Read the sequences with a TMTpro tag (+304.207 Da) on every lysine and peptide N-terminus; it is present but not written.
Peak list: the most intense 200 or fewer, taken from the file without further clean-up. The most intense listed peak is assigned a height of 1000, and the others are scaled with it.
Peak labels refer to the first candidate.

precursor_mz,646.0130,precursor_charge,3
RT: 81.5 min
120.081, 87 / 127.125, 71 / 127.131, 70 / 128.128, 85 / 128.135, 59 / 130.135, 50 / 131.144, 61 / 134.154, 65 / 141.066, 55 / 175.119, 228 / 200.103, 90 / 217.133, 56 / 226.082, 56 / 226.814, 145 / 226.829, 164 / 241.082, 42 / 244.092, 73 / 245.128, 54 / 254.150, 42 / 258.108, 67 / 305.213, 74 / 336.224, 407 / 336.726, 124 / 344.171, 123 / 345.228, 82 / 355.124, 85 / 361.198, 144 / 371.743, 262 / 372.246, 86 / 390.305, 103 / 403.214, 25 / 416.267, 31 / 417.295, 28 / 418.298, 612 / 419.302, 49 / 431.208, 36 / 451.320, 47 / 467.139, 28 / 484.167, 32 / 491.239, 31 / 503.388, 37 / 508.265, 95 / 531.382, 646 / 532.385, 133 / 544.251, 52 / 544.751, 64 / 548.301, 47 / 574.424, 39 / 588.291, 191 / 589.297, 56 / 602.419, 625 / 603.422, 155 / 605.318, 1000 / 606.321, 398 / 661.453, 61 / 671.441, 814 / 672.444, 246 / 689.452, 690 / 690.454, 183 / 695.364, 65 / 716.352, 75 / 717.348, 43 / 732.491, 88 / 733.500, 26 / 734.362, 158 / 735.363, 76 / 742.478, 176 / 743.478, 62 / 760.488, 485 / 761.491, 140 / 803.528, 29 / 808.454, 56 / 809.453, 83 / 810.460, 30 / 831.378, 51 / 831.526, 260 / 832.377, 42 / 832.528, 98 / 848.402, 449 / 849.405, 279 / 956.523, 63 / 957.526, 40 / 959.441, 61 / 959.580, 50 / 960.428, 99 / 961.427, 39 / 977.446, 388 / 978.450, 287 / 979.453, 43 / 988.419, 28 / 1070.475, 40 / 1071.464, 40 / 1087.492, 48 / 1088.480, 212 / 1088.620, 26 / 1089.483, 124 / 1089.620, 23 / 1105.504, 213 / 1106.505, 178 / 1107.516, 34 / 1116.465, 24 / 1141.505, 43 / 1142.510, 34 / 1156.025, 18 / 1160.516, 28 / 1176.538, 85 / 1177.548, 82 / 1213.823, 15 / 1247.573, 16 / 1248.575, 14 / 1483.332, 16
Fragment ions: 175.119 y1 | 361.198 y2 | 508.265 y3 | 605.318 y4 | 734.362 y5 | 848.402 y6 | 977.446 y7 | 1105.504 y8 | 1176.538 y9 | 1247.573 y10 | 418.298 b1 | 531.382 b2 | 602.419 b3 | 689.452 b4 | 760.488 b5 | 831.526 b6 | 959.580 b7 | 1088.620 b8 | 344.171 y2-17 | 491.239 y3-17 | 588.291 y4-17 | 716.352 y5-18 | 831.378 y6-17 | 959.441 y7-18 | 960.428 y7-17 | 1087.492 y8-18 | 1088.480 y8-17 | 544.251 y8-18(2+) | 671.441 b4-18 | 742.478 b5-18 | 390.305 a1 | 503.388 a2 | 574.424 a3 | 661.453 a4 | 732.491 a5 | 803.528 a6 | 200.103 AQ internal | 217.133 PF-28 internal | 226.082 EN-18 internal | 244.092 EN internal | 245.128 PF internal | 258.108 QE internal | 431.208 PFW internal | 120.081 imm. F | 305.213 tag ion | 127.125 reporter | 127.131 reporter | 128.128 reporter | 128.135 reporter | 130.135 reporter | 131.144 reporter | 134.154 reporter | 419.302 b1 M+1 | 532.385 b2 M+1 | 544.751 y8-18(2+) M+1 | 589.297 y4-17 M+1 | 603.422 b3 M+1 | 606.321 y4 M+1 | 672.444 b4-18 M+1 | 690.454 b4 M+1 | 717.348 y5-18 M+1 | 733.500 a5 M+1 | 735.363 y5 M+1 | 743.478 b5-18 M+1 | 761.491 b5 M+1 | 832.377 y6-17 M+1 | 832.528 b6 M+1 | 849.405 y6 M+1 | 961.427 y7-17 M+1 | 978.450 y7 M+1 | 979.453 y7 M+2 | 1089.483 y8-17 M+1 | 1089.620 b8 M+1 | 1106.505 y8 M+1 | 1107.516 y8 M+2 | 1177.548 y9 M+1 | 1248.575 y10 M+1
Candidate peptides:
1. LLASAAQENEPFWR (confidence 0.99)
Modifications: only the fixed ones; Theoretical neutral mass: 1935.0175 Da; Precursor mass error: -0.2 ppm; Intensity explained: 84%; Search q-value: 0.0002; Order not shown by the fragments: none

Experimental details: The sample was digested using trypsin. Analysis was carried out on Orbitrap Fusion Lumos.